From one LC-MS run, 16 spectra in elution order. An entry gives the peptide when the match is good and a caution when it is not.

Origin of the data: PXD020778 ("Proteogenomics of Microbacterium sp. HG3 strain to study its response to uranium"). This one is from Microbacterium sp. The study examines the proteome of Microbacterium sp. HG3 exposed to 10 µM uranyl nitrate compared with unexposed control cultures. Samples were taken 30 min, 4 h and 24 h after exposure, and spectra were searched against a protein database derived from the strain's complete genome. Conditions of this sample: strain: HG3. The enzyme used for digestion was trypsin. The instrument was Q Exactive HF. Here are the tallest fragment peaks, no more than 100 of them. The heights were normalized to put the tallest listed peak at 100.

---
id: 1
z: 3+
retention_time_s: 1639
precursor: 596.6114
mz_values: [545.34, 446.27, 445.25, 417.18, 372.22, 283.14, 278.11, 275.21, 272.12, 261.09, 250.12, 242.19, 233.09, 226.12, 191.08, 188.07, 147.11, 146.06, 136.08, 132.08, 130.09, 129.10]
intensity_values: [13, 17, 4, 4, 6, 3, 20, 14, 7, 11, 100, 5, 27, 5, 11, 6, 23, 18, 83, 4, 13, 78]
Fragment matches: none
Putative peptide: no peptide assigned
Observed mass: 1786.812 Da

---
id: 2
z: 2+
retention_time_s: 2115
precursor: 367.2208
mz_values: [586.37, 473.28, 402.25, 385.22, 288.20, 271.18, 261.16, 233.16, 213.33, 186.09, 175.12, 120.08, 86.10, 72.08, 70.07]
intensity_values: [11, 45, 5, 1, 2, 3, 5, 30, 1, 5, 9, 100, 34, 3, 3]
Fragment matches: 120.08 immonium F | 473.28 y5 | 86.10 immonium L/I | 233.16 a2 | 586.37 y6 | 175.12 y1 | 402.25 y4 | 261.16 b2 | 72.08 immonium V | 385.22 y4-NH3
Putative peptide: FIAGAVR (0.40) / FAIGAVR (0.30)
The peaks leave doubt about the order of one residue pair.
Observed mass: 732.427 Da

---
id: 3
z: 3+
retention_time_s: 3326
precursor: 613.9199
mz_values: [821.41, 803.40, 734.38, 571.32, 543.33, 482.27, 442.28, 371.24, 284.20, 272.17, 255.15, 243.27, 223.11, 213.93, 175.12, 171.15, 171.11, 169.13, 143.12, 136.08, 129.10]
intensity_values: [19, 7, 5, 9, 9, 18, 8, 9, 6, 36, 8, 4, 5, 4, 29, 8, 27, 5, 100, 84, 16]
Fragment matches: none
Putative peptide: unknown
Observed mass: 1838.738 Da

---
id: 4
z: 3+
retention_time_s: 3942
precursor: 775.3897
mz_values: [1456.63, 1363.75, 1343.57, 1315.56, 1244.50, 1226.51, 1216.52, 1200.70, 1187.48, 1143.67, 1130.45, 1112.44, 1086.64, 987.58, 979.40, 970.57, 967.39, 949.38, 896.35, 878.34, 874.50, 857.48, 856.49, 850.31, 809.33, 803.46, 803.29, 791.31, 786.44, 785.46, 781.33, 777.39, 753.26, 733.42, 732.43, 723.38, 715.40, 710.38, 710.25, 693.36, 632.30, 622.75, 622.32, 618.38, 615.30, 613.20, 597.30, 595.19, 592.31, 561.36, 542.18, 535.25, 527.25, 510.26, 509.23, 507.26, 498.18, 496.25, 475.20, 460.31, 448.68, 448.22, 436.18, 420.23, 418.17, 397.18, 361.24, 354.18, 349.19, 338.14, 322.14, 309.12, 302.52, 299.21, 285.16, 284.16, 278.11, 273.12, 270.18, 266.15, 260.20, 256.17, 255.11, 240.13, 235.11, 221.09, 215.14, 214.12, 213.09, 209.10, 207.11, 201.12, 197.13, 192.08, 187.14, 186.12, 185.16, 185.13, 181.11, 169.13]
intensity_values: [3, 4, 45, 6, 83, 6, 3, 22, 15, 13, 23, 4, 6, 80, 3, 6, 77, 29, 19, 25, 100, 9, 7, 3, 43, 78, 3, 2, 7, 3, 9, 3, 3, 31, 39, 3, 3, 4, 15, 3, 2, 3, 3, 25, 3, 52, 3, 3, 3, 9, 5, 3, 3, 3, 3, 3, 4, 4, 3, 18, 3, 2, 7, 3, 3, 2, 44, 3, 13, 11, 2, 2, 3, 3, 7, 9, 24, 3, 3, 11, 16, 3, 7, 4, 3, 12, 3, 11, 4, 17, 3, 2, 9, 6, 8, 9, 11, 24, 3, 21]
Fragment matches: none
Putative peptide: not identified
Observed mass: 2323.147 Da

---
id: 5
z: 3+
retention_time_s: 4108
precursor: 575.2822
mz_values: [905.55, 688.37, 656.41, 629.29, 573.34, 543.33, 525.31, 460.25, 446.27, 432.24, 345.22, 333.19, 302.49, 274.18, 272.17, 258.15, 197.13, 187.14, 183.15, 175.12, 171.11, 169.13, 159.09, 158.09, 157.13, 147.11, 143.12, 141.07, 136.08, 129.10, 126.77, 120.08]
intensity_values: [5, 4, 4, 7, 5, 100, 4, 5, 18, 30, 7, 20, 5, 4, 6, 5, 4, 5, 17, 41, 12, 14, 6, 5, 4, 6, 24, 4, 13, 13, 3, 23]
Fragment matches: none
Putative peptide: no confident match
Observed mass: 1722.825 Da

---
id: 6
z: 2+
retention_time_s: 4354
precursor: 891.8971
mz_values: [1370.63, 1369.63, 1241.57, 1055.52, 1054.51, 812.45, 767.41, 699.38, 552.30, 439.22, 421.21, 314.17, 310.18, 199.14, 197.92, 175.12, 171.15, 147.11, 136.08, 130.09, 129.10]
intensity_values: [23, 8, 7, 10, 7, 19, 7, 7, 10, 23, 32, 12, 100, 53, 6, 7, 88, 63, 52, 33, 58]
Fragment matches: none
Putative peptide: not identified
Observed mass: 1781.780 Da

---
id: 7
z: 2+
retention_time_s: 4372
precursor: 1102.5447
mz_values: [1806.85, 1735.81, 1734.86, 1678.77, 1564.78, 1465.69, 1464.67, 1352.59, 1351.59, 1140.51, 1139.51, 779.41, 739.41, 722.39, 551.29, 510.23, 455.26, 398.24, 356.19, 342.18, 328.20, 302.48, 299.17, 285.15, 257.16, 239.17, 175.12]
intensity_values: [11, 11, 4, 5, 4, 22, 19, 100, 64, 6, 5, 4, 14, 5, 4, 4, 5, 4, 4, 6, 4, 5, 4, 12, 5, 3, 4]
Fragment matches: none
Putative peptide: no confident match
Observed mass: 2203.075 Da
Several fragments fit a peptide of similar m/z: IAGGVAGNVIPDAC[Carbamidomethyl]EVEVNYR [z=2] - 175.12 y1 | 299.17 b4 | 398.24 b5 | 739.41 b9 | 1139.51 y9 | 1351.59 y11 | 1464.67 y12

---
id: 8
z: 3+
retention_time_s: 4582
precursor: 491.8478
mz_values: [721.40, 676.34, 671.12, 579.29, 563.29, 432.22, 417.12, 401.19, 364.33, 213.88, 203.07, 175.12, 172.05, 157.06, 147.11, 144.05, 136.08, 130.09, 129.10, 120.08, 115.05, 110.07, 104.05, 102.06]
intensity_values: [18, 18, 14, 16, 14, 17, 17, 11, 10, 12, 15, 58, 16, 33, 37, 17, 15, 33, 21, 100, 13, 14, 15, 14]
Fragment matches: none
Putative peptide: not identified
Observed mass: 1472.522 Da

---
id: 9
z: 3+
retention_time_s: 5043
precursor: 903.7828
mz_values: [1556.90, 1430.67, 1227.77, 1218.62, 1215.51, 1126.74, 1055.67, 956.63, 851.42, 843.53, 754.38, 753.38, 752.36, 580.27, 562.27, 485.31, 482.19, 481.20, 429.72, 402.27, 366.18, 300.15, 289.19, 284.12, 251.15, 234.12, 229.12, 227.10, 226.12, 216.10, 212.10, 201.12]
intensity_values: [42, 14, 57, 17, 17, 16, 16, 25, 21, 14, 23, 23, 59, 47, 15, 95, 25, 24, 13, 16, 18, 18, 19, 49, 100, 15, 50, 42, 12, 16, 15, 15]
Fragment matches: none
Putative peptide: unassigned
Observed mass: 2708.327 Da

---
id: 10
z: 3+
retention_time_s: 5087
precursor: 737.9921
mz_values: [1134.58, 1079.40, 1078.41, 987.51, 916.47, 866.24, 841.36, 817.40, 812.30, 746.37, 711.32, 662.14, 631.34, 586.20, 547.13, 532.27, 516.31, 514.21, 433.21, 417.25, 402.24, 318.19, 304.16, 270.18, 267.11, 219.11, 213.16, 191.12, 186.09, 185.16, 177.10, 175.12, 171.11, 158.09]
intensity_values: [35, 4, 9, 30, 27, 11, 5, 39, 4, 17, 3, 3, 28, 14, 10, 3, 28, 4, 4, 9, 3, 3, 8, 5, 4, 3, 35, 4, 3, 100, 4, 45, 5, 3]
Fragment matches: none
Putative peptide: unidentified
Observed mass: 2210.954 Da

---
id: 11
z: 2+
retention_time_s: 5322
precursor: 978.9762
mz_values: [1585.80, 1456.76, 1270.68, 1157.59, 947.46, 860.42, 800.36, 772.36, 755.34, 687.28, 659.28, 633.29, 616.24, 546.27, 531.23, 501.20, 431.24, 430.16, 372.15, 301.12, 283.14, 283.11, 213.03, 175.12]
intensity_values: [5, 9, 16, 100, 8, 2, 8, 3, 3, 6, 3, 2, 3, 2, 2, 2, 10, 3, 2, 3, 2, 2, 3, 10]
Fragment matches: 1157.59 y11 | 1270.68 y12 | 431.24 y4 | 175.12 y1 | 1456.76 y13 | 947.46 y9 | 1585.80 y14 | 372.15 internal DAQG | 860.42 y8 | 633.29 y6 | 546.27 y5
Putative peptide: ANGQEWLPLSNLSDAQGR isolated at M+1 (0.90)
Observed mass: 1955.938 Da (M+1 peak) | Order not fixed by the main ion series: A1-Q4, P8-L9, N11-L12, A15-G17

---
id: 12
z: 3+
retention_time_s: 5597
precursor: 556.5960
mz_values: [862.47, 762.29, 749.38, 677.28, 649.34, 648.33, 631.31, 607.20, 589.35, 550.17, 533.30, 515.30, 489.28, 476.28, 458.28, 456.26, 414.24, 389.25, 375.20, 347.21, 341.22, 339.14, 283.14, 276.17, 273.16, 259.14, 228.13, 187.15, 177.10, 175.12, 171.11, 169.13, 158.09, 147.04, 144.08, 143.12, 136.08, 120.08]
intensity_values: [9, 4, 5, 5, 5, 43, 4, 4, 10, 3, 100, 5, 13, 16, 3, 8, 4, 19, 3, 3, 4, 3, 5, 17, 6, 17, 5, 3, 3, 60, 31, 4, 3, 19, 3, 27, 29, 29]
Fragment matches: none
Putative peptide: unidentified
Observed mass: 1666.766 Da

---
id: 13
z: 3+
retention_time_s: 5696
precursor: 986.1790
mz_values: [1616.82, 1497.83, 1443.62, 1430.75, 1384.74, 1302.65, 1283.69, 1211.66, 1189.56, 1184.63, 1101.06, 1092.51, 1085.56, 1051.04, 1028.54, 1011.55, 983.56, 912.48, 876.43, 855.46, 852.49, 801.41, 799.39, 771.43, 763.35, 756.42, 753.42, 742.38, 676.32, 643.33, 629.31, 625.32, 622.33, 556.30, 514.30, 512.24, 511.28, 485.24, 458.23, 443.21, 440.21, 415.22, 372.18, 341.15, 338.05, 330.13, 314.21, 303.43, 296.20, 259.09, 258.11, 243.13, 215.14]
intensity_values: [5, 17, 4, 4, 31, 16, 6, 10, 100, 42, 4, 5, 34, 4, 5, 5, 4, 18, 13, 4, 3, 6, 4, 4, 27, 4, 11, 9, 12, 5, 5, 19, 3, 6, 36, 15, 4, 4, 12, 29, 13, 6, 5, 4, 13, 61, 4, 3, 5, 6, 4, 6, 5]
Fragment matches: none
Putative peptide: not identified
Observed mass: 2955.515 Da
Several fragments fit a peptide of similar m/z: AEEILSLVGLEGQGEKLPSELSGGMQQR [z=3] - 330.13 b3 | 443.21 b4 | 556.30 b5 | 643.33 b6 | 676.32 y6 | 763.35 y7 | 876.43 y8 | 1092.51 y10 | 1189.56 y11 | 1211.66 b12 | 1302.65 y12

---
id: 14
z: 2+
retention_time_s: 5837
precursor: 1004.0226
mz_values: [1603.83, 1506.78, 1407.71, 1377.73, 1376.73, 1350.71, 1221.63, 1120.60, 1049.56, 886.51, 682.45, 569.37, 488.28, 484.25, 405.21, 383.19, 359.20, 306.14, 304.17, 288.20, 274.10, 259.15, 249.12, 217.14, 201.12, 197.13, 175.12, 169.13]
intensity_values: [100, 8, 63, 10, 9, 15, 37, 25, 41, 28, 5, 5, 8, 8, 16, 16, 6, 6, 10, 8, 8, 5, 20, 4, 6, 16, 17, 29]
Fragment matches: none
Putative peptide: no peptide assigned
Observed mass: 2006.031 Da
Several fragments fit a peptide of similar m/z: VGFTPVGETAYGEVIAEIR [z=2] - 175.12 y1 | 288.20 y2 | 304.17 b3 | 405.21 b4 | 488.28 y4 | 1049.56 y9 | 1120.60 y10 | 1407.71 y13 | 1506.78 y14 | 1603.83 y15

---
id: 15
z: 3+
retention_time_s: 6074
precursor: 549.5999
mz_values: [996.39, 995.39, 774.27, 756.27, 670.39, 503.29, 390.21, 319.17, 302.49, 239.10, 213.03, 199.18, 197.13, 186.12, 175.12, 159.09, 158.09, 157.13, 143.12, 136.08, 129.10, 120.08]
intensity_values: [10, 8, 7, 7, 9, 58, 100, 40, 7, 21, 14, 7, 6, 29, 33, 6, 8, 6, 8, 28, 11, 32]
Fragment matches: none
Putative peptide: no reliable match
Observed mass: 1645.778 Da

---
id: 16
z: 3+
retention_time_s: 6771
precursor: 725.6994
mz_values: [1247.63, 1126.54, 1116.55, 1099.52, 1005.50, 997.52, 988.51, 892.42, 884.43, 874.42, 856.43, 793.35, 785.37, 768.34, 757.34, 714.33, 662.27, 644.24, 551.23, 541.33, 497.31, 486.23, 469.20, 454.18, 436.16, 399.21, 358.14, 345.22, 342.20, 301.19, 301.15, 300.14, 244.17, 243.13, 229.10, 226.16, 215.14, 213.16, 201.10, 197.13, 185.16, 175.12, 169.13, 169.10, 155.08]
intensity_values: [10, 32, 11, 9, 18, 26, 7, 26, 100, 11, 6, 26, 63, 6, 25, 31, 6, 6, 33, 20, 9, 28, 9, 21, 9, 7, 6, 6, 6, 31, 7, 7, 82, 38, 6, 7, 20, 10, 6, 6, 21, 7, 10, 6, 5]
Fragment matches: none
Putative peptide: unknown
Observed mass: 2174.076 Da